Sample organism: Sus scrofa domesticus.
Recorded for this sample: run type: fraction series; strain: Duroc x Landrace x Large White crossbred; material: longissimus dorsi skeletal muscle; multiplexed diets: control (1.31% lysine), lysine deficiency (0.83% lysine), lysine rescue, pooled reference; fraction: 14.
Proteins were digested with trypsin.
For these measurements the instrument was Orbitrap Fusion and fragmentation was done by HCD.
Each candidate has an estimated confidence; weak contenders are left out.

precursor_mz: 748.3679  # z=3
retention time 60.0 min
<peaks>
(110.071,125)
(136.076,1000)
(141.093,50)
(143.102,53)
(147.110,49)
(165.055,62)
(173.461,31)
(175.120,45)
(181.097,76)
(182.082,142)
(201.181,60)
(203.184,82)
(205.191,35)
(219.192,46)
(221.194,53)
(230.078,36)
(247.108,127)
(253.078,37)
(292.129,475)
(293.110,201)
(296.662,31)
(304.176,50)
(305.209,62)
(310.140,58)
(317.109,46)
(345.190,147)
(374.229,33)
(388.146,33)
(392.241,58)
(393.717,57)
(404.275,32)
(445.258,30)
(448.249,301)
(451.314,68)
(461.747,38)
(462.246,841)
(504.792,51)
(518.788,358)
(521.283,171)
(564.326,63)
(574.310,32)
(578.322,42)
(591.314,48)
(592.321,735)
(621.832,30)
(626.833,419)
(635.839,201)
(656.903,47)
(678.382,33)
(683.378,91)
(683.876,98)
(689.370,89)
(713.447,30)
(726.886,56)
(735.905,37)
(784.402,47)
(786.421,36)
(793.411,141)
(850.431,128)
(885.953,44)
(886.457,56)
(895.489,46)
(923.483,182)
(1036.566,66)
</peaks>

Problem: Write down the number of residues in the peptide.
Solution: Peptide length = 17 residues.

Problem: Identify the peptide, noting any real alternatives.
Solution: {"[iTRAQ8plex]-SEAPPHIFSISDNAYQY": "high"}

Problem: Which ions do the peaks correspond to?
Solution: 182.08 is y1 | 310.14 is y2 | 392.24 is b1 | 521.28 is b2 | 592.32 is b3 | 689.37 is b4 | 786.42 is b5 | 923.48 is b6 | 462.25 is b6 2+ | 1036.57 is b7 | 518.79 is b7 2+ | 635.84 is b9 2+ | 735.91 is b11 2+ | 793.41 is b12 2+ | 850.43 is b13 2+ | 885.95 is b14 2+ | 292.13 is y2-H2O | 293.11 is y2-NH3 | 574.31 is b3-H2O | 626.83 is b9-H2O 2+ | 683.38 is b10-H2O 2+ | 726.89 is b11-H2O 2+ | 784.40 is b12-H2O 2+ | 564.33 is a3 | 895.49 is a6 | 230.08 is int DN | 317.11 is int SDN | 388.15 is int SDNA | 110.07 is imm(H) | 136.08 is imm(Y) | 305.21 is whole tag | 683.88 is b10-H2O 2+ 13C | 886.46 is b14 2+ 13C